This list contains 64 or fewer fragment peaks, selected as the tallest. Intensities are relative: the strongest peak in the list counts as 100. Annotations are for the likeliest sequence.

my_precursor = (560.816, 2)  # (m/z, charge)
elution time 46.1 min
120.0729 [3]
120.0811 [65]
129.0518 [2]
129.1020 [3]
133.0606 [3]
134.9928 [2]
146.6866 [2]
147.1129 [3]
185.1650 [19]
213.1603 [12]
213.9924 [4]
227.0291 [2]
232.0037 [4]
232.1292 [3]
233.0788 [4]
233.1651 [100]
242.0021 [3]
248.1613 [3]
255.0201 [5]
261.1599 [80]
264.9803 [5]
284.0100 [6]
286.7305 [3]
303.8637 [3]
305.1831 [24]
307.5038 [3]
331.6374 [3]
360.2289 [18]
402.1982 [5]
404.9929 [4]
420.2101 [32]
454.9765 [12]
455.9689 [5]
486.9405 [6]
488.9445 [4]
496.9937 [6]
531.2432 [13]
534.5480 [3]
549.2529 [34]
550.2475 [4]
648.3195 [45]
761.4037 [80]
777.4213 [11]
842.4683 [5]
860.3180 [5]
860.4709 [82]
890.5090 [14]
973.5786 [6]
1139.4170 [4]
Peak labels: 147.1129: y_1 +K | 248.1613: y_2 +T | 305.1831: y_3 +G | 420.2101: y_4 +N[Deamidated] | 549.2529: y_5 +E | 648.3195: y_6 +V | 761.4037: y_7 +L | 860.4709: y_8 +V | 261.1599: b_2 +FL | 360.2289: b_3 +V | 129.1020: y_1-H2O | 402.1982: y_4-H2O | 531.2432: y_5-H2O | 842.4683: y_8-H2O | 233.1651: a_2 | 185.1650: int(LV-CO) | 213.1603: int(LV) | 120.0811: Imm-F
Sequence: FLVLVEN[Deamidated]GTK [0.99]
PTMs: deamidation on N7
Elemental formula: C52H85N11O16
Monoisotopic mass: 1119.6176 Da
Cleavages seen: 8 of 9

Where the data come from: organism=Homo sapiens. Fragmentation type: HCD.